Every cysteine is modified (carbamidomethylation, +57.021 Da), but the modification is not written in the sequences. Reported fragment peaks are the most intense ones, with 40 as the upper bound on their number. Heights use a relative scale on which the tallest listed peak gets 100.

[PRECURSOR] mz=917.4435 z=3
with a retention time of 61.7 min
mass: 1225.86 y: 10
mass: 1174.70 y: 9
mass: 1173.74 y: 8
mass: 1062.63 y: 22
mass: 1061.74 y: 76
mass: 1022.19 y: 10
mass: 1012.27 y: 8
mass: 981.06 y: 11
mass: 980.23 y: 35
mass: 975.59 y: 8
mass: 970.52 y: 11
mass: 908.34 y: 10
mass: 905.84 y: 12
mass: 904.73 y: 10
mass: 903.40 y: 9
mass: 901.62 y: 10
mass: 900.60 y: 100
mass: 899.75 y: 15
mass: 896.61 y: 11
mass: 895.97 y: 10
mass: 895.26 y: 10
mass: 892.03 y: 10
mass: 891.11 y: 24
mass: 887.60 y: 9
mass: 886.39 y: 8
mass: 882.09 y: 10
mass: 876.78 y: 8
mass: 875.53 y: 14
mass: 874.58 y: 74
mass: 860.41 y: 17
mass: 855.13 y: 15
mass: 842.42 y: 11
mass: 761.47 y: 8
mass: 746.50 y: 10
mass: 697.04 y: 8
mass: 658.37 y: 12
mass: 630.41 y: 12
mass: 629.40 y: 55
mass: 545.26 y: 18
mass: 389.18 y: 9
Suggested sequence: [Carbamyl]-EKPYFPIPEDCTFIQNVPLEDR - 30%
Peak identities:
mass: 1225.86 y: 10 id: y20++
mass: 1174.70 y: 9 id: ?
mass: 1173.74 y: 8 id: ?
mass: 1062.63 y: 22 id: ?
mass: 1061.74 y: 76 id: b17++
mass: 1022.19 y: 10 id: y17++
mass: 1012.27 y: 8 id: b16++
mass: 981.06 y: 11 id: ?
mass: 980.23 y: 35 id: ?
mass: 975.59 y: 8 id: ?
mass: 970.52 y: 11 id: y8
mass: 908.34 y: 10 id: ?
mass: 905.84 y: 12 id: ?
mass: 904.73 y: 10 id: ?
mass: 903.40 y: 9 id: ?
mass: 901.62 y: 10 id: b7-H2O 13C
mass: 900.60 y: 100 id: b7-H2O
mass: 899.75 y: 15 id: ?
mass: 896.61 y: 11 id: ?
mass: 895.97 y: 10 id: ?
mass: 895.26 y: 10 id: ?
mass: 892.03 y: 10 id: ?
mass: 891.11 y: 24 id: b14++
mass: 887.60 y: 9 id: ?
mass: 886.39 y: 8 id: ?
mass: 882.09 y: 10 id: b14-H2O++
mass: 876.78 y: 8 id: ?
mass: 875.53 y: 14 id: ?
mass: 874.58 y: 74 id: ?
mass: 860.41 y: 17 id: ?
mass: 855.13 y: 15 id: ?
mass: 842.42 y: 11 id: y7
mass: 761.47 y: 8 id: ?
mass: 746.50 y: 10 id: y12++
mass: 697.04 y: 8 id: ?
mass: 658.37 y: 12 id: ?
mass: 630.41 y: 12 id: ?
mass: 629.40 y: 55 id: y5
mass: 545.26 y: 18 id: ?
mass: 389.18 y: 9 id: ?

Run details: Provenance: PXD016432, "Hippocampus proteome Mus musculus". Sample source (organism): Mus musculus. The proteins underwent trypsin digestion. Spectra from Orbitrap Fusion ETD, fragmentation method CID. Fragment tolerance: 0.5 m/z.